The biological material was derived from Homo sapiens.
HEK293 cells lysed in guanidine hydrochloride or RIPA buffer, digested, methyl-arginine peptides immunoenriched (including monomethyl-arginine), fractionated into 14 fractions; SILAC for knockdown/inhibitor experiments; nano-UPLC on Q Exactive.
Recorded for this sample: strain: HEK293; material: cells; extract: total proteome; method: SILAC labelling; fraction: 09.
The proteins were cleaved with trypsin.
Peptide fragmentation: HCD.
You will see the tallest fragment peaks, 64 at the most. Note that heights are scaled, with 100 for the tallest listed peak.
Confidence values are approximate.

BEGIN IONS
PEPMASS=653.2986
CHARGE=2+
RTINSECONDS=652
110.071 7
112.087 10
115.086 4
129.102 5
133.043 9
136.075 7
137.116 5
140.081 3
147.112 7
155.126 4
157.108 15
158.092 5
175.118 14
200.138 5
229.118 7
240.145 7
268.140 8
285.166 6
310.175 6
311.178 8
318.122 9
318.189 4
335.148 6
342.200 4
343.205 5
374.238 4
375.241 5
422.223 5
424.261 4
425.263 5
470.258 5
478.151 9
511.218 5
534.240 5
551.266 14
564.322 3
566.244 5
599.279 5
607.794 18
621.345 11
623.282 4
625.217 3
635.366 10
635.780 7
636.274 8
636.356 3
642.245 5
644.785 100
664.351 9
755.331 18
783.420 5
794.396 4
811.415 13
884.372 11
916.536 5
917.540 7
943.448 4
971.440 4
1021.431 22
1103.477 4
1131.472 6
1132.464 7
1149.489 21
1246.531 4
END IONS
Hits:
#1 RQHELFC(cam)C(cam)R 99%
Mods: carbamidomethylation on C7 and carbamidomethylation on C8
Elemental formula: C53H84N20O15S2
Theoretical neutral mass: 1304.5866 Da
Error: -3.1 ppm
Cleavages seen: 8 of 8
Source protein: E3 ubiquitin-protein ligase ZNF598 (ZNF598, Q86UK7)
Protein positions: 140-148
Taxon: Homo sapiens
Order not fixed by the main ion series: none
Interpreted peaks: p-NH3++ at 644.785, y7+ at 1021.431, y8+ at 1149.489, y5+ at 755.331, y1-H2O+ at 157.108, y1+ at 175.118, b4+ at 551.266, b6+ at 811.415, y6+ at 884.372, imm(R-NH3) at 112.087, imm(C(cam)) at 133.043, b5+ at 664.351, y2-NH3+ at 318.122, y3-NH3+ at 478.151, b2-NH3+ at 268.140, imm(H) at 110.071, y8-NH3+ at 1132.464, b2+ at 285.166, b8+ at 1131.472, y2+ at 335.148, b8++ at 566.244, b4-NH3+ at 534.240, y7++ at 511.218, y4+ at 642.245, y1-NH3+ at 158.092, a6+ at 783.420, b3+ at 422.223, b7+ at 971.440, a8+ at 1103.477, b6-NH3+ at 794.396, a7+ at 943.448, a5+ at 636.356, y4-NH3+ at 625.217